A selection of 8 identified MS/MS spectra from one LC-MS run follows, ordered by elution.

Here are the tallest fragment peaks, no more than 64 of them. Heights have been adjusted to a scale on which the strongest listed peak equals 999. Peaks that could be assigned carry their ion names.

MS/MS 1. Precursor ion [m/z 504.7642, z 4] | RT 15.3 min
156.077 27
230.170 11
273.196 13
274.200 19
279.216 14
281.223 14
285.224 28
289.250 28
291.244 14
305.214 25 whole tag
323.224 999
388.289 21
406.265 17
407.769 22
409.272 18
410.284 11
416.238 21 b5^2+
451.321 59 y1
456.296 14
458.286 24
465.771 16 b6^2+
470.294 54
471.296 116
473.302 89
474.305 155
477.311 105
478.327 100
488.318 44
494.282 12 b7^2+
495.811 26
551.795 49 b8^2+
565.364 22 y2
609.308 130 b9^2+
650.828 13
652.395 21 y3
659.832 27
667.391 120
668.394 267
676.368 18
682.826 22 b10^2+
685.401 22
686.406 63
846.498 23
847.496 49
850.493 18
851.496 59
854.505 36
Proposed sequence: [+304.2071]-RAPSDVGDDM[+15.9949]SNK[+304.2071], 90%
Backbone bonds with an ion: 8 of 12
Species: Mus musculus

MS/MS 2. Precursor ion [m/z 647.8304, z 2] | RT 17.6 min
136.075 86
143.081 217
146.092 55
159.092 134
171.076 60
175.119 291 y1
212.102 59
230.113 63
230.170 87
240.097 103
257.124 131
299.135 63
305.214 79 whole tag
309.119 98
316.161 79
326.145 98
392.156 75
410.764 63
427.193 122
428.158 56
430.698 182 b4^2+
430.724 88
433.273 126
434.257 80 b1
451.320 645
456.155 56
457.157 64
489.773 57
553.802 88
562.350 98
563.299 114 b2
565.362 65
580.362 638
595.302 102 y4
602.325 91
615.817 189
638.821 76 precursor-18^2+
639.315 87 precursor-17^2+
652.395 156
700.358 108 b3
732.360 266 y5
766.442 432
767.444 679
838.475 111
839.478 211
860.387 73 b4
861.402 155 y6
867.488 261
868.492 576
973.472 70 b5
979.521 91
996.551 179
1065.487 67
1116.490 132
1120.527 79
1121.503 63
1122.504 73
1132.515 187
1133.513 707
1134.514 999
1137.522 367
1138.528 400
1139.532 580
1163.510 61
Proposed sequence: [+304.2071]-EEHC[+57.0215]IFR, 85%; something else, 15%
Backbone bonds with an ion: 6 of 6

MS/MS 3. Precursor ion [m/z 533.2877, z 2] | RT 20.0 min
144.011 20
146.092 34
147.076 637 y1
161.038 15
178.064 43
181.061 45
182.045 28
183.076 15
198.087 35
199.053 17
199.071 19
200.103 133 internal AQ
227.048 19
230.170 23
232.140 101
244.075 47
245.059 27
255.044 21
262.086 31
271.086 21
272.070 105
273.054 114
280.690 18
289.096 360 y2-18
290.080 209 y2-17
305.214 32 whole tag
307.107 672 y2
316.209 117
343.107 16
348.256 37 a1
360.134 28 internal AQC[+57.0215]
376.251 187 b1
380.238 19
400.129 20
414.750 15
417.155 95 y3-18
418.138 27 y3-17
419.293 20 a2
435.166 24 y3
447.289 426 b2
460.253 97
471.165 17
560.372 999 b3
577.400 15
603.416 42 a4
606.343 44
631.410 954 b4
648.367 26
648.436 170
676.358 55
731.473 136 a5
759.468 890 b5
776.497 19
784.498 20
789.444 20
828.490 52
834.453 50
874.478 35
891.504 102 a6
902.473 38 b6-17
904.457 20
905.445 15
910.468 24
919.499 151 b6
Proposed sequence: [+304.2071]-AALAQC[+57.0215]Q, 99%
Backbone bonds with an ion: 6 of 6
Species: Mus musculus

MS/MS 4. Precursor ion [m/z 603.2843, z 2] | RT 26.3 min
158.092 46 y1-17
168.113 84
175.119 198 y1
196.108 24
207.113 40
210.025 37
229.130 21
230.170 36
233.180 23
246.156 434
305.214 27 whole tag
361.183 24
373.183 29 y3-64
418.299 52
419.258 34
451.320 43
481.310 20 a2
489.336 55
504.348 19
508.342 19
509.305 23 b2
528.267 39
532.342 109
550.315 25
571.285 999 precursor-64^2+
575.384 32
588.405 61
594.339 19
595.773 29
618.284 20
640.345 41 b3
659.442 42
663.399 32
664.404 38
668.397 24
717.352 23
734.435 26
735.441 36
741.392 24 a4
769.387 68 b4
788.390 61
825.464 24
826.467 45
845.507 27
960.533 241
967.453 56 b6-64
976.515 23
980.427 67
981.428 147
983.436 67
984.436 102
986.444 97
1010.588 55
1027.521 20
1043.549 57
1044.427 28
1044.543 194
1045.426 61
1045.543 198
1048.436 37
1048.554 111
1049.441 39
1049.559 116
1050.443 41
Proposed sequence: [+304.2071]-GFMEM[+15.9949]DR, 90%
Backbone bonds with an ion: 4 of 6
Species: Mus musculus

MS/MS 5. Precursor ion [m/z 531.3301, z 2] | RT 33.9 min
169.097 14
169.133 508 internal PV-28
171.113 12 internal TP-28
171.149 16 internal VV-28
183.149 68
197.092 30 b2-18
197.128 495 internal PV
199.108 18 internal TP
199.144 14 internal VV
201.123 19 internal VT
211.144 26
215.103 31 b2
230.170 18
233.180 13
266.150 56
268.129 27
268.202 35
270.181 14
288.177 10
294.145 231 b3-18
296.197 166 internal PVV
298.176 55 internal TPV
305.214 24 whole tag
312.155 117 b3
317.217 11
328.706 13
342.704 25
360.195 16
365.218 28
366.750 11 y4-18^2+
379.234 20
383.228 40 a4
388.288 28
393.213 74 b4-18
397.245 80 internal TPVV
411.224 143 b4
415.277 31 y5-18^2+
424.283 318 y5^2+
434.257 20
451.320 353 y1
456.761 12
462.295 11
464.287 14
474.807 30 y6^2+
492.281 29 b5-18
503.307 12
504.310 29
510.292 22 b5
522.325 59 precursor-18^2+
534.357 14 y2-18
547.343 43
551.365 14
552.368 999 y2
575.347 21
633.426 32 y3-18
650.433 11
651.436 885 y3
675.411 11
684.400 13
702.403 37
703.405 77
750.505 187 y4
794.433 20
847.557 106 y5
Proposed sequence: [+42.0106]-ATPVVTK[+304.2071], 99%
Backbone bonds with an ion: 6 of 6
Species: Mus musculus

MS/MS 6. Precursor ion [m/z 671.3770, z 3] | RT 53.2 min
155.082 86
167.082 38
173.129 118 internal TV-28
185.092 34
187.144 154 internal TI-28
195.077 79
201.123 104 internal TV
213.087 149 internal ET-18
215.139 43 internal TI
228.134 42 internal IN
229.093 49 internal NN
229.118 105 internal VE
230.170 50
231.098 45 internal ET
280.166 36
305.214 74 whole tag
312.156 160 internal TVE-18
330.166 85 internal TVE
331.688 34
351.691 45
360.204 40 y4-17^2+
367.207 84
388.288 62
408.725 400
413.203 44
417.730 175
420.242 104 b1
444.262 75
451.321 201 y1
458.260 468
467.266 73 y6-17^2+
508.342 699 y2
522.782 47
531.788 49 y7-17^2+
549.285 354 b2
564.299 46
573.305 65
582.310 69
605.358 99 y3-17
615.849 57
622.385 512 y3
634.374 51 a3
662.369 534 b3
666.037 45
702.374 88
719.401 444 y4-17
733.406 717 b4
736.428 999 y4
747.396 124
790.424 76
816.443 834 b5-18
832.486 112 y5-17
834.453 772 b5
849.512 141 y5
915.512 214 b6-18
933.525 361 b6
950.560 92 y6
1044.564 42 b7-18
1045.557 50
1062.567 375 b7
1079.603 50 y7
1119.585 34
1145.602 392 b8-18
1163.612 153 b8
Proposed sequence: [+304.2071]-DEIATVETINNGK[+304.2071], 99%
Backbone bonds with an ion: 12 of 12
Species: Mus musculus

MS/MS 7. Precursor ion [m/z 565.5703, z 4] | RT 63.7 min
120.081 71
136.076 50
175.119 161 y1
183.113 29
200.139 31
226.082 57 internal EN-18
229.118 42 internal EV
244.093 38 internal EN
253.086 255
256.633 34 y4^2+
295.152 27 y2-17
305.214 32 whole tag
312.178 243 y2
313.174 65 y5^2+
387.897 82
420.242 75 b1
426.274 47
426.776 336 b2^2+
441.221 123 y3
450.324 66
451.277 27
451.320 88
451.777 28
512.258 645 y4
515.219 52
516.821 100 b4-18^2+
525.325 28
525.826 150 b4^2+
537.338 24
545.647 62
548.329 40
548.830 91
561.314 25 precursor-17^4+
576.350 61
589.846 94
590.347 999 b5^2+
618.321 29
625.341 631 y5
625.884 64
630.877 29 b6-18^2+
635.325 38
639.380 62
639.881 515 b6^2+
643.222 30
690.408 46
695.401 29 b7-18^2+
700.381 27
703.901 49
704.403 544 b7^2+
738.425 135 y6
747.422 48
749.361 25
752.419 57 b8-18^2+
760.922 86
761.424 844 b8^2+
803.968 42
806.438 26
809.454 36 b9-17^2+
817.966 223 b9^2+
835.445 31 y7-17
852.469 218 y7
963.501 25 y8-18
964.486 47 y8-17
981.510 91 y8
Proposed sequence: [+304.2071]-DK[+304.2071]PTEVENLLAEHR, 99%
Backbone bonds with an ion: 12 of 13
Species: Mus musculus

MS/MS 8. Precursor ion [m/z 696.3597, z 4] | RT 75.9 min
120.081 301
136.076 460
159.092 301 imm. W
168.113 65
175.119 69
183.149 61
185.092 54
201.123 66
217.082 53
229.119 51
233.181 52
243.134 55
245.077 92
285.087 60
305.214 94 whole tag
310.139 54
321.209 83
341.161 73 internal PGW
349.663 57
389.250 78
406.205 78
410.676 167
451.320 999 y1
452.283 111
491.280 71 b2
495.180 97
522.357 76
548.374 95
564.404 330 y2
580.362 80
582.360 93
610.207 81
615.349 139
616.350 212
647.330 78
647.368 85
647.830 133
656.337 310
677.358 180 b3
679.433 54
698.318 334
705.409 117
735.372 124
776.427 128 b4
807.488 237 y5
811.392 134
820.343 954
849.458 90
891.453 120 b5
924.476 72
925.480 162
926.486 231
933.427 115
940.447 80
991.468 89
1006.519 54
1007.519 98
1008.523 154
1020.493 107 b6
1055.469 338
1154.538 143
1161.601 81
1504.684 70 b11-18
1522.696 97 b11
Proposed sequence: [+304.2071]-GEWVDESQTGEPGWLGGELK[+304.2071], 90%
Backbone bonds with an ion: 9 of 19
Species: Mus musculus

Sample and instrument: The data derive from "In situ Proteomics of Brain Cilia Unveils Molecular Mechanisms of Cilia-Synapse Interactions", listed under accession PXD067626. The sample analysed here came from Mus musculus. Experimental condition: extract: streptavidin-enriched biotinylated proteins; fraction: fraction 4. The peptides come from proteins digested with trypsin. Precursor fragmentation: HCD.